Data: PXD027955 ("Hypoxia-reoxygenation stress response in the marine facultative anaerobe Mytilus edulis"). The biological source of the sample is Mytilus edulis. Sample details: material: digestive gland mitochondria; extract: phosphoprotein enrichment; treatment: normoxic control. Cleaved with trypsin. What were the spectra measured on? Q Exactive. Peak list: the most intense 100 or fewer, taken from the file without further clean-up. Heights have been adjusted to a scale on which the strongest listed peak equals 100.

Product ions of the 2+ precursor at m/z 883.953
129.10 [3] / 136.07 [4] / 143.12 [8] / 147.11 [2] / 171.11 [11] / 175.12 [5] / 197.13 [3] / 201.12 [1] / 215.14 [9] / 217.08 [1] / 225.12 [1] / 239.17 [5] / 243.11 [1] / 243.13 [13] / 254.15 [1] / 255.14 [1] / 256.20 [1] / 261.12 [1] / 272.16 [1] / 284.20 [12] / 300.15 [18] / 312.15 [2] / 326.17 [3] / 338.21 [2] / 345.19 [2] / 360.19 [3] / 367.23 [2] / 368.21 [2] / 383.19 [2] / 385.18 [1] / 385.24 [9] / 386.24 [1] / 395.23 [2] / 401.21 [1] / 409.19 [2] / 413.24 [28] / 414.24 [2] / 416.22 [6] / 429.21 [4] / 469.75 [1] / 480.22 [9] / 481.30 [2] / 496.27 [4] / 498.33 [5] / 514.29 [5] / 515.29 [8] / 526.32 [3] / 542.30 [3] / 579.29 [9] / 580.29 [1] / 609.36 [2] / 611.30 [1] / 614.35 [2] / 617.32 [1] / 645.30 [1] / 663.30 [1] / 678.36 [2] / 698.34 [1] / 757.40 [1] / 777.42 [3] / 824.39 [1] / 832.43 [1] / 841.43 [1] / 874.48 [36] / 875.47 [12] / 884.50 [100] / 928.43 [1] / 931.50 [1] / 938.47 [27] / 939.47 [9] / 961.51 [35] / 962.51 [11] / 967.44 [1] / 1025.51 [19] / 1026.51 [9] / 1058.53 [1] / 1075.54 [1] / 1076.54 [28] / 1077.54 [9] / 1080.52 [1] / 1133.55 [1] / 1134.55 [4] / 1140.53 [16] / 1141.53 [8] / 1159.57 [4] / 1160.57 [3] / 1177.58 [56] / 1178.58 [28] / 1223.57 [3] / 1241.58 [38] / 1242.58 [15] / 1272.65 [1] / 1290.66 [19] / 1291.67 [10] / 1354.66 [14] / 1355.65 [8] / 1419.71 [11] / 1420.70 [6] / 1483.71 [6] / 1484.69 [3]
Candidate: IGIEITDSPYVVASM(ox)R
Probability correct: 0.99
Modifications: oxidation on M15
Cleavages seen: 13 of 15
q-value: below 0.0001
From protein: phosphoenolpyruvate carboxykinase (GTP) (MEDL_62346, A0A8S3VAP4)
Precursor neutral mass: 1765.891 Da
Residues whose order the peaks leave open: I1-G2, S14-M15
Ions assigned: 136.07 [Imm-Y], 143.12 [a2], 171.11 [b2], 175.12 [y1], 256.20 [a3], 284.20 [b3], 300.15 [int GIE], 345.19 [y3-CH4SO], 360.19 [int PYV], 385.24 [a4], 386.24 [a4 M+1], 395.23 [b4-H2O], 409.19 [y3], 413.24 [b4], 414.24 [b4 M+1], 416.22 [y4-CH4SO], 469.75 [y8^2+], 480.22 [y4], 498.33 [a5], 515.29 [y5-CH4SO], 526.32 [b5], 579.29 [y5], 580.29 [y5 M+1], 609.36 [b6-H2O], 678.36 [y6], 777.42 [y7-CH4SO], 824.39 [y7-NH3], 841.43 [y7], 874.48 [y8-CH4SO], 875.47 [y8-CH4SO M+1], 938.47 [y8], 939.47 [y8 M+1], 961.51 [y9-CH4SO], 962.51 [y9-CH4SO M+1], 1025.51 [y9], 1026.51 [y9 M+1], 1076.54 [y10-CH4SO], 1077.54 [y10-CH4SO M+1], 1140.53 [y10], 1141.53 [y10 M+1], 1177.58 [y11-CH4SO], 1178.58 [y11-CH4SO M+1], 1223.57 [y11-H2O], 1241.58 [y11], 1242.58 [y11 M+1], 1290.66 [y12-CH4SO], 1354.66 [y12], 1419.71 [y13-CH4SO], 1420.70 [y13-CH4SO M+1], 1483.71 [y13]